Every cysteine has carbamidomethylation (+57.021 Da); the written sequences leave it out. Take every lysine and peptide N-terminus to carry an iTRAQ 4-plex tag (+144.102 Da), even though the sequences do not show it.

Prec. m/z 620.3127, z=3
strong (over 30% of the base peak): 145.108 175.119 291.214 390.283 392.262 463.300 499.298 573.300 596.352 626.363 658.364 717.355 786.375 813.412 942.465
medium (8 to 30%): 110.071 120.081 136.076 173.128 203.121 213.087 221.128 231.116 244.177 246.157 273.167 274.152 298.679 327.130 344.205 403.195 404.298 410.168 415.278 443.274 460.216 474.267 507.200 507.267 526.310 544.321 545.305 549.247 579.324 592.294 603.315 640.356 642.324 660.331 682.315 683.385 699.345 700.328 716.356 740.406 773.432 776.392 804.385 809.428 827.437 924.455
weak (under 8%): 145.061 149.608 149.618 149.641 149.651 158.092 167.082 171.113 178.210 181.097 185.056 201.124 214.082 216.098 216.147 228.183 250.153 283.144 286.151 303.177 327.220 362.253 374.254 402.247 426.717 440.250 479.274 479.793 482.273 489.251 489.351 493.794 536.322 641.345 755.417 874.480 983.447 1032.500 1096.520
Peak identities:
- 175.119: y1+ +R
- 303.177: y2+ +Q
- 402.247: y3+ +V
- 499.298: y4+ +P
- 250.153: y4++
- 596.352: y5+ +P
- 298.679: y5++
- 683.385: y6+ +S
- 740.406: y7+ +G
- 827.437: y8+ +S
- 942.465: y9+ +D
- 274.152: b1+ +E
- 403.195: b2+ +E
- 460.216: b3+ +G
- 573.300: b4+ +L
- 660.331: b5+ +S
- 717.355: b6+ +G
- 804.385: b7+ +S
- 1032.500: b9+ +ID
- 158.092: y1-NH3+
- 286.151: y2-NH3+
- 482.273: y4-NH3+
- 579.324: y5-NH3+
- 809.428: y8-H2O+
- 924.455: y9-H2O+
- 642.324: b5-H2O+
- 699.345: b6-H2O+
- 786.375: b7-H2O+
- 246.157: a1+
- 545.305: a4+
- 776.392: a7+
- 145.061: int SG
- 171.113: int GL
- 173.128: int LS-CO
- 201.124: int LS
- 145.108: whole tag
Candidate: EEGLSGSIDSGSPPVQR
Chance of being right: 0.99
Chemical formula: C74[13C]3H127N22[15N]O30 | Mass error: -1.5 ppm | Intensity explained: 46% | Backbone bonds with an ion: 16 of 16 | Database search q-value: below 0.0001 | Protein match: A disintegrin and metallopeptidase domain 6B (Adam6b, Q6IMH7) | Position in protein: 678-694 | Taxon: Mus musculus

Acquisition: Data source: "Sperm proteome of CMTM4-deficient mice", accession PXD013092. Species sampled: Mus musculus. Enzymatic digestion was performed using trypsin. Measurements were performed with Q Exactive as the instrument.